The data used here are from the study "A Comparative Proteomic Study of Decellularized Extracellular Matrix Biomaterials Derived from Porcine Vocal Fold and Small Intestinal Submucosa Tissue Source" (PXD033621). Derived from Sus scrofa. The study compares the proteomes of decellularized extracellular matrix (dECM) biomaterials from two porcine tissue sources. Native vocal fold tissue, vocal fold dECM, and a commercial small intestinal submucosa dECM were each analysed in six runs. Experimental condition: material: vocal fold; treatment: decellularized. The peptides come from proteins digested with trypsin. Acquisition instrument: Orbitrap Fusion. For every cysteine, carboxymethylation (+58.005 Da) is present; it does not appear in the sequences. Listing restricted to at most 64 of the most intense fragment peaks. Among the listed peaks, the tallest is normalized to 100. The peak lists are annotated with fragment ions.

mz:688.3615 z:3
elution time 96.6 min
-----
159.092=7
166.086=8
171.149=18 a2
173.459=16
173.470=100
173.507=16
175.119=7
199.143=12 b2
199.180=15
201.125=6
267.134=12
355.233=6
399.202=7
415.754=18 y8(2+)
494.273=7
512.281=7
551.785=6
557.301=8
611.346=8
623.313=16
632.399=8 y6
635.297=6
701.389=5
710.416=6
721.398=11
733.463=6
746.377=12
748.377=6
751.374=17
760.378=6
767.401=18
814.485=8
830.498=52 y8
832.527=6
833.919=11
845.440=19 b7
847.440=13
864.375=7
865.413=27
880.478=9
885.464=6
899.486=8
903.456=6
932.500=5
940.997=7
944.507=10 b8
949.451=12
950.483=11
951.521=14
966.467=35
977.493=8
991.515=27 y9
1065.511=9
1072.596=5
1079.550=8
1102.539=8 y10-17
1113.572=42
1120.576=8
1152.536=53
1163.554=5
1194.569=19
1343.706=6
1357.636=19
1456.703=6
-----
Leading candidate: VVIFQEEVQCPTSLSVVK - 90%
Theoretical neutral mass: 2062.0656 Da
Share of listed intensity explained: 19%
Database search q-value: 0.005
Residues the ladder does not order: I3-E7, P11-T12, S13-K18